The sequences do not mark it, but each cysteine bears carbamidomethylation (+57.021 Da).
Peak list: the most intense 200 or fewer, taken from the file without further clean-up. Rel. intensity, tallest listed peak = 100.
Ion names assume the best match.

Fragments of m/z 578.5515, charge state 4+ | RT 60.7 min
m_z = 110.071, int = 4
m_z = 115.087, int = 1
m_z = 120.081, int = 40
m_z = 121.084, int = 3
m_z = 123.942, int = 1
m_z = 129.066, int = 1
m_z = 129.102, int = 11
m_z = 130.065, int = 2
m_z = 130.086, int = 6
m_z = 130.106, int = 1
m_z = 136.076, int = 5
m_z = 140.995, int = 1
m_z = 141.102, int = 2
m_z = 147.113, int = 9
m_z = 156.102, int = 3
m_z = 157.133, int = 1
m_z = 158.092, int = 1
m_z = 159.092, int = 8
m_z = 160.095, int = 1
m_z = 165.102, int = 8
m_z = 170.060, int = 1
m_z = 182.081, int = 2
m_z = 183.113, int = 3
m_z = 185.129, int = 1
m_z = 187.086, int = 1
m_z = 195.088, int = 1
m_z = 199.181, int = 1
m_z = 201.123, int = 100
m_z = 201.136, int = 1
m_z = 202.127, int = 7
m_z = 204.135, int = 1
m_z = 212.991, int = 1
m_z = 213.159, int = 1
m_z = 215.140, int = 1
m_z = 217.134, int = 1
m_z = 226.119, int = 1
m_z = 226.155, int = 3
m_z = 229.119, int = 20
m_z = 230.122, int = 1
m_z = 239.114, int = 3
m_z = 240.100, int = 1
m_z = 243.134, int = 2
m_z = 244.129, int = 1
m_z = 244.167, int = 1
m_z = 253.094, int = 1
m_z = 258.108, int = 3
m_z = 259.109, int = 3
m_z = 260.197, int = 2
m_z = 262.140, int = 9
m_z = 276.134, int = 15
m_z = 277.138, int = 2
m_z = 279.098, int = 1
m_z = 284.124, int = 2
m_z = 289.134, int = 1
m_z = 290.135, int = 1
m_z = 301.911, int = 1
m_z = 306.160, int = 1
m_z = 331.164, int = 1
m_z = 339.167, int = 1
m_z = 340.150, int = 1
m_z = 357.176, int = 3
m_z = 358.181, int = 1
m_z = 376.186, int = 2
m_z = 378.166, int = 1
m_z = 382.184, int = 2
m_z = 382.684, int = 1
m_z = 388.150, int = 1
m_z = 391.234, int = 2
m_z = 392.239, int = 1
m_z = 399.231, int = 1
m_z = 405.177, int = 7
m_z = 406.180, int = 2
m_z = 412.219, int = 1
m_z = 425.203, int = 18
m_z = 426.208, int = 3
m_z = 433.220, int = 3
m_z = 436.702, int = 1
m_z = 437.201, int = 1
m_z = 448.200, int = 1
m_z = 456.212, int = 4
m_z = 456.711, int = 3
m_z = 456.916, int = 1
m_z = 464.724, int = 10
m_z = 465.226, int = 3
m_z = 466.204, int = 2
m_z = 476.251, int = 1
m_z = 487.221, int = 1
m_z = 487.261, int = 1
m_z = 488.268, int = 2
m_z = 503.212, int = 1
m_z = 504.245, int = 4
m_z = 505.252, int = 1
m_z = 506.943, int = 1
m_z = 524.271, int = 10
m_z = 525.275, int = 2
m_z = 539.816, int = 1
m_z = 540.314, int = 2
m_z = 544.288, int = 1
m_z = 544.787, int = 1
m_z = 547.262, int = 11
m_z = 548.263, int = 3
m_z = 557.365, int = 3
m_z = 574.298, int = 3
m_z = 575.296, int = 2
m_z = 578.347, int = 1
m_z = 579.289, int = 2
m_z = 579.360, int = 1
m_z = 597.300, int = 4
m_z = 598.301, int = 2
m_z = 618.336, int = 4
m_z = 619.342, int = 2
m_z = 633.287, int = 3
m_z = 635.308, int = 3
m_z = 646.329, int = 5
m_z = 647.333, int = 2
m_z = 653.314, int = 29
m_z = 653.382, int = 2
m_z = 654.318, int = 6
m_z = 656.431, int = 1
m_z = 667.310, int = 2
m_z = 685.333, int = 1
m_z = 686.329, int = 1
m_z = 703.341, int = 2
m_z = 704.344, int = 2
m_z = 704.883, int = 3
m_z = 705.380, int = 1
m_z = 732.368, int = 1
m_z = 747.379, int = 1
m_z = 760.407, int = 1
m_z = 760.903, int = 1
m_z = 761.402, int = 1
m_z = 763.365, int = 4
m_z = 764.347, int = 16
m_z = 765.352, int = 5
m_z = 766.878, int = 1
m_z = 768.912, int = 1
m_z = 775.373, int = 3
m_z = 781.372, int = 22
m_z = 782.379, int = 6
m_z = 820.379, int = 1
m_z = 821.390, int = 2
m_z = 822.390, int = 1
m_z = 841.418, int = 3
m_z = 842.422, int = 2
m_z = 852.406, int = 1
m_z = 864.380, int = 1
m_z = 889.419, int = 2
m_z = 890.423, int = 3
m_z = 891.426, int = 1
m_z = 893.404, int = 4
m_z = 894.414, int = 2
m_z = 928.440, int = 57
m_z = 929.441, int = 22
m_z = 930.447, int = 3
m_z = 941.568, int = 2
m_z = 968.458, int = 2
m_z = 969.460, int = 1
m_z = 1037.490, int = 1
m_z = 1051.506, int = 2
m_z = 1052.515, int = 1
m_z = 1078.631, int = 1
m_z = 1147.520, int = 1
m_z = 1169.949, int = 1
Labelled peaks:
* 147.113 = y(1) +K
* 260.197 = y(2) +I
* 557.365 = y(5) +PSL
* 656.431 = y(6) +V
* 941.568 = y(9) +GID
* 1078.631 = y(10) +H
* 539.816 = y(10)^2
* 704.883 = y(14)^2
* 768.912 = y(15)^2 +Q
* 433.220 = b(3) +RFE
* 547.262 = b(4) +N
* 646.329 = b(5) +V
* 775.373 = b(6) +E
* 129.102 = y(1)-H2O
* 130.086 = y(1)-NH3
* 760.407 = y(15)-NH3^2
* 618.336 = a(5)
* 747.379 = a(6)
* 574.298 = prec-NH3^4
* 110.071 = immonium H
* 120.081 = immonium F
* 121.084 = immonium F M+1
* 130.106 = y(1)-H2O M+1
* 540.314 = y(10)^2 M+1
* 548.263 = b(4) M+1
* 619.342 = a(5) M+1
* 647.333 = b(5) M+1
* 705.380 = y(14)^2 M+1
* 760.903 = y(15)-NH3^2 M+1
* 761.402 = y(15)-NH3^2 M+2
Top candidate: RFENVEQGAMAHGIDVPSLIK (95%)
Modifications: none | Chemical formula: C101H163N29O31S | Calculated mass: 2310.1791 Da | Error: -0.9 ppm | Explained intensity: 19% | Cleavages seen: 11 of 20 | Observed mass: 2310.177 Da | Residues whose order the peaks leave open: R1-E3, G8-A11, G13-D15, P17-L19

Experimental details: Enzyme: trypsin. Peptides were fragmented with HCD and the spectra were recorded on Orbitrap Exploris 480.